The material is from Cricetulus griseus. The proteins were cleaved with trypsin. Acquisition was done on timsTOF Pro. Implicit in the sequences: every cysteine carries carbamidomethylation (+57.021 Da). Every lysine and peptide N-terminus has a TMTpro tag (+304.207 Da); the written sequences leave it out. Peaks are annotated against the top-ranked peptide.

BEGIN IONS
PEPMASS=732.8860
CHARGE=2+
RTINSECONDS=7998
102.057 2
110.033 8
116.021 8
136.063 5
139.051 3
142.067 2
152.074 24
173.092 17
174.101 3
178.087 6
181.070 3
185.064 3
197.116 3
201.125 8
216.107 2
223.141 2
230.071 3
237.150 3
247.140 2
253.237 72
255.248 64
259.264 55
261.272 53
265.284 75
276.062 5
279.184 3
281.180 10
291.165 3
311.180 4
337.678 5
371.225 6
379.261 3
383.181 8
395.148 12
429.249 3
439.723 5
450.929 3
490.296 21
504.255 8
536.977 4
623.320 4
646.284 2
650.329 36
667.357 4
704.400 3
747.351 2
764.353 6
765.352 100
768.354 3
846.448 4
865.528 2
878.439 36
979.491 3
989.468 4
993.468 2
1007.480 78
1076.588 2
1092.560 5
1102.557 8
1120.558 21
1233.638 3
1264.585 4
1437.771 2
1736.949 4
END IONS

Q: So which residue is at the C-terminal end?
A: Valine, written V.

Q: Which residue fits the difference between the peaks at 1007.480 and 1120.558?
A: Here the gap is 113.078, a match for leucine or isoleucine (L/I) with its residue mass of 113.084.

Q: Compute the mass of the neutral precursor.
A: The calculation (m/z − 1.00728) × 2 returns 1463.757 Da.

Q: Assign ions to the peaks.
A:
- 490.30: b(2)
- 650.33: b(3)
- 747.35: b(4)-H2O
- 765.35: b(4)
- 878.44: b(5)
- 979.49: a(6)
- 989.47: b(6)-H2O
- 1007.48: b(6)
- 1102.56: b(7)-H2O
- 1120.56: b(7)
- 1233.64: b(8)

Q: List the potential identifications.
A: {"GQCDLELINV": "firm"}

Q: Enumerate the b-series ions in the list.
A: b2, b3, b4, b5, b6, b7 and b8.